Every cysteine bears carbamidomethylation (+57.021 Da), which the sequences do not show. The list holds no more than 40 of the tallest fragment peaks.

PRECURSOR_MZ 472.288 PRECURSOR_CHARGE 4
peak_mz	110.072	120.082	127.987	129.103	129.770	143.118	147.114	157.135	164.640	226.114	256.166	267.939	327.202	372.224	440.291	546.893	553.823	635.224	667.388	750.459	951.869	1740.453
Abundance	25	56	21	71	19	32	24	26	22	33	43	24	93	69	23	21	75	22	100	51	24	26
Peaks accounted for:
* 110.072 = imm. H
* 129.103 = y1-H2O+
* 147.114 = y1+
* 157.135 = a2+
* 256.166 = b3+
* 327.202 = b4+
* 372.224 = y4+
* 440.291 = b5+
* 553.823 = y10++
* 667.388 = y13++
* 750.459 = y7+
Possible peptides:
1. LAAAILGGIDQIHIKPGAK (90%)
Modified residues: none
Molecular formula: C86H148N24O23
Calculated mass: 1885.1149 Da
Intensity explained: 67%

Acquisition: Species in the dataset: Anolis carolinensis and Pogona vitticeps. The study tests whether genes linked to claws (hair keratin homologs and epidermal differentiation complex genes EDYM1 and EDCCs) are expressed as proteins in lizard claws. Claws or claw-bearing toes and skin of the green anole and bearded dragon were compared by shotgun proteomics. The sample was digested using trypsin. Mass spectrometer: Orbitrap Exploris 480. Fragmentation method: HCD.